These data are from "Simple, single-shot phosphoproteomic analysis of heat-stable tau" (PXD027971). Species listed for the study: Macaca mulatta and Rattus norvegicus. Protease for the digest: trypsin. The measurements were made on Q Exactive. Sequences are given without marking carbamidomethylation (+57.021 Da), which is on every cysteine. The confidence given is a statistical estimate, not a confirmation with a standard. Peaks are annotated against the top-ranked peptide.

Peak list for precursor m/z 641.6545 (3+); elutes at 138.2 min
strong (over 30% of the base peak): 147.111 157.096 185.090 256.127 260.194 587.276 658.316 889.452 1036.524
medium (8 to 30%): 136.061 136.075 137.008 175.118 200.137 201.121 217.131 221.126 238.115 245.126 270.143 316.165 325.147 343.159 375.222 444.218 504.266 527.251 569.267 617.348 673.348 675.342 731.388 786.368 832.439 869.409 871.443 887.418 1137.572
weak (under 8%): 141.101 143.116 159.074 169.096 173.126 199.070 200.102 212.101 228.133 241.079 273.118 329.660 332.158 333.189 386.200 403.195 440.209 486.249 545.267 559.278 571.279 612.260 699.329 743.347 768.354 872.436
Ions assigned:
y1 +K: 147.11
y2 +I: 260.19
y3 +D: 375.22
y4 +E: 504.27
y5 +L: 617.35
y6 +N: 731.39
y7 +T: 832.44
y8 +G: 889.45
y9 +F: 1036.52
y10 +T: 1137.57
b2 +SP: 185.09
b3 +A: 256.13
b4 +S: 343.16
b5 +P: 440.21
b6 +F: 587.28
b7 +A: 658.32
b8 +Q: 786.37
b9 +T: 887.42
y4-H2O: 486.25
y8-H2O: 871.44
y8-NH3: 872.44
b3-H2O: 238.12
b4-H2O: 325.15
b6-H2O: 569.27
b8-H2O: 768.35
b9-H2O: 869.41
a2: 157.10
a3: 228.13
internal PA-CO: 141.10
internal AS: 159.07
internal PA: 169.10
internal AQ: 200.10
internal PF-CO: 217.13
internal PF: 245.13
internal GTN: 273.12
internal PFA: 316.17
internal SPF: 332.16
internal GTNL: 386.20
internal ASPF: 403.20
internal PFAQ: 444.22
internal PFAQT: 545.27
internal PASPFA: 571.28
Call: SPASPFAQTFGTNLEDIK (0.95)
Molecular formula: C86H131N21O29 | Precursor mass error: -0.3 ppm | Share of listed intensity explained: 76% | Bond coverage: 16 of 17 | Species: Rattus norvegicus | Precursor neutral mass: 1921.942 Da | Order not shown by the fragments: S1-P2